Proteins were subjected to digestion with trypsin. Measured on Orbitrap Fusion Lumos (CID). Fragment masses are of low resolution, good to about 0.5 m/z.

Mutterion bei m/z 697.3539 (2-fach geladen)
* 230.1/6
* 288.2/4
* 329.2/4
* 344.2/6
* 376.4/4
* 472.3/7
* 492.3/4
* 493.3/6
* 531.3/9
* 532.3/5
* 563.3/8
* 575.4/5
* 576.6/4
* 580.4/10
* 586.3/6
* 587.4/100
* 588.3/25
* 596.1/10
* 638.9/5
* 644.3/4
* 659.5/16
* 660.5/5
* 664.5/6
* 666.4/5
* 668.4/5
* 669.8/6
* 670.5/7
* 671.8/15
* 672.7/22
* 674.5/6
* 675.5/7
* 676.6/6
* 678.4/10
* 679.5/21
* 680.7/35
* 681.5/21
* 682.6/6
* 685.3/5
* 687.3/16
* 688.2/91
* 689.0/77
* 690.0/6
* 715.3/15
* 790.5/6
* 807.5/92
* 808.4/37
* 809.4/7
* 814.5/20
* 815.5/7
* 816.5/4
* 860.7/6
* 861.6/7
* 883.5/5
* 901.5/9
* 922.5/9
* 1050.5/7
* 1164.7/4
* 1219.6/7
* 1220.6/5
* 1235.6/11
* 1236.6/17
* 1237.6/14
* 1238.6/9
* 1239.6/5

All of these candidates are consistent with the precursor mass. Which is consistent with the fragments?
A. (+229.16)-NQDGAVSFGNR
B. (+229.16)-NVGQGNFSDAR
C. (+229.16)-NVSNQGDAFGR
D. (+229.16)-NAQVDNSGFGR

Selected: A, (+229.16)-NQDGAVSFGNR. The counts of b and y ions that match are 14 for A, 4 for B, 4 for C and 4 for D.

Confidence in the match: 99%
Fragment assignments: 493.3 y4, 580.4 y5, 679.5 y6, 807.5 y8, 922.5 y9, 1050.5 y10, 344.2 b1, 472.3 b2, 587.4 b3, 644.3 b4, 715.3 b5, 814.5 b6, 901.5 b7, 1219.6 b10, 329.2 y3-17, 563.3 y5-17, 790.5 y8-17, 883.5 b7-18, 688.2 precursor-18^2, 588.3 b3 M+1, 808.4 y8 M+1, 815.5 b6 M+1, 1220.6 b10 M+1